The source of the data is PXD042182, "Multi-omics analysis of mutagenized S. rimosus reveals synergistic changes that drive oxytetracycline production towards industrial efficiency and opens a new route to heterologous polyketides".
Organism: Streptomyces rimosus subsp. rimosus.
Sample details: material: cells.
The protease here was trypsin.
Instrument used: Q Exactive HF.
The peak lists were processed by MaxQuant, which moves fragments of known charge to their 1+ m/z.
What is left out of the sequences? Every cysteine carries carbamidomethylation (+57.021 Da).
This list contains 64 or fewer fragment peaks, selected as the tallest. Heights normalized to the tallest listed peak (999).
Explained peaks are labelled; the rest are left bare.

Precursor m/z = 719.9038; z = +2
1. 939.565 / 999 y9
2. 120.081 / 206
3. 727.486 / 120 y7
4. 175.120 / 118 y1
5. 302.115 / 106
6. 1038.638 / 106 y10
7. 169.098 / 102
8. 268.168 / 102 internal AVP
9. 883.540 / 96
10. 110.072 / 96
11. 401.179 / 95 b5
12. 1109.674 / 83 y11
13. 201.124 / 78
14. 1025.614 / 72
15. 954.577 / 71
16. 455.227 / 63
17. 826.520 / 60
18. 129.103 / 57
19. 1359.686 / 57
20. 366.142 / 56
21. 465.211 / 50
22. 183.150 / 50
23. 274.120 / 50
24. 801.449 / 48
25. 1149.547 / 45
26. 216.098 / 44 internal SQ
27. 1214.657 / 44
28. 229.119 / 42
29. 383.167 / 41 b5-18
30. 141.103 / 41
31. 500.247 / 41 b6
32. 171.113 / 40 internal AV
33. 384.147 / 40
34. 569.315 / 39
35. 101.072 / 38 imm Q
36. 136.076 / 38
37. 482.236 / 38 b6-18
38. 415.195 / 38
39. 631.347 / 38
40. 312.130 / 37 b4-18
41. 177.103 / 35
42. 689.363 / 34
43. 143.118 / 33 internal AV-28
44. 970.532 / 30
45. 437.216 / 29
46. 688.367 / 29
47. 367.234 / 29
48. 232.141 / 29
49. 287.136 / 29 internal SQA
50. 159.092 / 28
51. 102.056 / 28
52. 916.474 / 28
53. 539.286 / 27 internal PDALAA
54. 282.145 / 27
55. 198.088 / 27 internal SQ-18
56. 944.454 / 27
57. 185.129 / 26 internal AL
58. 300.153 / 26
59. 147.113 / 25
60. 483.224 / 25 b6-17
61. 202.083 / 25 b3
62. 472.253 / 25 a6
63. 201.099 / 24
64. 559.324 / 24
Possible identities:
1. GGSQAVPDALAALLR (0.90)
Modified residues: none
Bonds covered: 6 of 14
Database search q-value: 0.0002
Taxon: Streptomyces rimosus
Precursor neutral mass: 1437.793 Da